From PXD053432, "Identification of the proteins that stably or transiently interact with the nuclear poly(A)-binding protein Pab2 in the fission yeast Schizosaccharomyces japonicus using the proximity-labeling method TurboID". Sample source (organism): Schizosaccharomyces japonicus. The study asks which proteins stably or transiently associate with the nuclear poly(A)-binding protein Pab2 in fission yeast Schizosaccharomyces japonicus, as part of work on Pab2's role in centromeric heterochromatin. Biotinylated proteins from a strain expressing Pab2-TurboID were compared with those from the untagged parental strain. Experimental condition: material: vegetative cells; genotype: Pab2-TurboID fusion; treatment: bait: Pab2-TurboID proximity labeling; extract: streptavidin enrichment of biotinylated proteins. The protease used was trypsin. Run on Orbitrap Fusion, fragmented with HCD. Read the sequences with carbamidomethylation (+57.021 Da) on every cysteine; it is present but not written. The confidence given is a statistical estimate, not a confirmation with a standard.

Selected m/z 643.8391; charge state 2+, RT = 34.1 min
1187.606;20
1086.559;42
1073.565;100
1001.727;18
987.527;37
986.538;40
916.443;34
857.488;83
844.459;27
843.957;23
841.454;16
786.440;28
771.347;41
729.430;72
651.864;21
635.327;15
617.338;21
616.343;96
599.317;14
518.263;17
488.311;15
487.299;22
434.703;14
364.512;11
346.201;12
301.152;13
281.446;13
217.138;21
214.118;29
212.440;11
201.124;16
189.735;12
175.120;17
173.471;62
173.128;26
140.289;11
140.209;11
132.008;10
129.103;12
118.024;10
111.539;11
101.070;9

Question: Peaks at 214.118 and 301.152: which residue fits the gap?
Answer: That is a gap of 87.034, so it matches serine (S) (residue mass 87.032).

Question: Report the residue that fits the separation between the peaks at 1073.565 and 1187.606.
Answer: For a gap of 114.041, the match is asparagine (N), with residue mass 114.043.

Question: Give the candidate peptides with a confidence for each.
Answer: {"VNSEQIEQAIR": "firm, 99%"}

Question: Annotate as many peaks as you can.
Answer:
175.120 y1
487.299 y4
616.343 y5
729.430 y6
857.488 y7
986.538 y8
1073.565 y9
1187.606 y10
214.118 b2
301.152 b3
599.317 y5-17
635.327 parent-17^2+
101.070 imm(Q)

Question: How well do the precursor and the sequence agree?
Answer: Theory gives m/z 643.8386; the error is then +0.8 ppm.

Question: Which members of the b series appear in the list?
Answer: b2 and b3.

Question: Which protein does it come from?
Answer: BolA domain-containing protein (fra2, B6K2K6), residues 2 to 12.

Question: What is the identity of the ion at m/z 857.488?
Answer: The peak at m/z 857.488 is assigned to y7, which represents the last 7 residues (QIEQAIR), charge 1+.